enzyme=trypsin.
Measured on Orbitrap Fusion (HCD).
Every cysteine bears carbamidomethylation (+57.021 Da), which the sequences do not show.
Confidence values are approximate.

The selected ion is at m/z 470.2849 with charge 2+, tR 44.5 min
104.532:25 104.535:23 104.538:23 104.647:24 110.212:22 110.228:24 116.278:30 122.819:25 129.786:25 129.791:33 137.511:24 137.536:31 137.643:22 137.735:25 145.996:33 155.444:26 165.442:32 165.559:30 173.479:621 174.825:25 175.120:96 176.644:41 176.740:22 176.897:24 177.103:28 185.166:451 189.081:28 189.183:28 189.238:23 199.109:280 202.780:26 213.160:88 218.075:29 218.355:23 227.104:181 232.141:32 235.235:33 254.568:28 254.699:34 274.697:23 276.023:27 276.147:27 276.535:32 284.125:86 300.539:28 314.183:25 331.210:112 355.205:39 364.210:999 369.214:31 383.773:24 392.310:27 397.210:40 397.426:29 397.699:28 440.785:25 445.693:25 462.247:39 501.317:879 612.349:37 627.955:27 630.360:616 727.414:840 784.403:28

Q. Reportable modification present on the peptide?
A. The answer is no.

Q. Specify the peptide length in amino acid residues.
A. 9 residues.

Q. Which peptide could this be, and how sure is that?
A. LVPEGIVGR
Confidence: near certain

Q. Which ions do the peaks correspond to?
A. 175.120 y1, 185.166 a2, 199.109 int(PE-CO), 213.160 b2, 227.104 int(PE), 232.141 y2, 284.125 int(PEG), 314.183 y3-NH3, 331.210 y3, 355.205 y7-H2O++, 364.210 y7++, 397.210 int(PEGI), 501.317 y5, 612.349 y6-H2O, 630.360 y6, 727.414 y7